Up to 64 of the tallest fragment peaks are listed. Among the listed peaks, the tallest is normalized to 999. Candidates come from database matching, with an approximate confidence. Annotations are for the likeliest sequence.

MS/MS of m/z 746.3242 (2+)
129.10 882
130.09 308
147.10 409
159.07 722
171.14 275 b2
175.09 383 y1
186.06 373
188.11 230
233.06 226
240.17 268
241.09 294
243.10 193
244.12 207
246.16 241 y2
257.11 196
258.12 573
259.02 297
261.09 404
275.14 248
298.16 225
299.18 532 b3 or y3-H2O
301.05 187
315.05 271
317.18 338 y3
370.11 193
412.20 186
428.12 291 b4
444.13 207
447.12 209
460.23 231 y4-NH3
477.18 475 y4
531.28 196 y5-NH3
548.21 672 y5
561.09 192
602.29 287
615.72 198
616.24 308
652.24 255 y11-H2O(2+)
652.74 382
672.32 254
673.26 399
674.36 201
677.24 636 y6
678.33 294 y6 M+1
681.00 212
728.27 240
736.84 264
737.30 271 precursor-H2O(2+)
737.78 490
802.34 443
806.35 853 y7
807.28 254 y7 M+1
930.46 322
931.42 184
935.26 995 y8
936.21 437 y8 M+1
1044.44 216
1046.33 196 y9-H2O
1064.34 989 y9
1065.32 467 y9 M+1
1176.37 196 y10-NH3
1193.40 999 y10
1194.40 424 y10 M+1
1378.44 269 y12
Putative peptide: LGQEEEEEAC[+57.0215]AAR (prob. 0.99)
Modifications: carbamidomethylation on C10
Chemical formula: C58H94N18O26S
Calculated monoisotopic mass: 1490.6307 Da
Mass error: +2.1 ppm
Matched intensity: 48%
Backbone bonds with an ion: 12 of 12
Protein's organism: Homo sapiens
Observed mass: 1490.634 Da
Order not fixed by the main ion series: none

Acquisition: In terms of species, the sample is from Homo sapiens. Recorded for this sample: material: cervical cytology cells (ThinPrep liquid-based sample); method: Orbitrap Fusion Lumos, DDA. Cleaved with trypsin. Fragment m/z values are accurate only to about 0.5.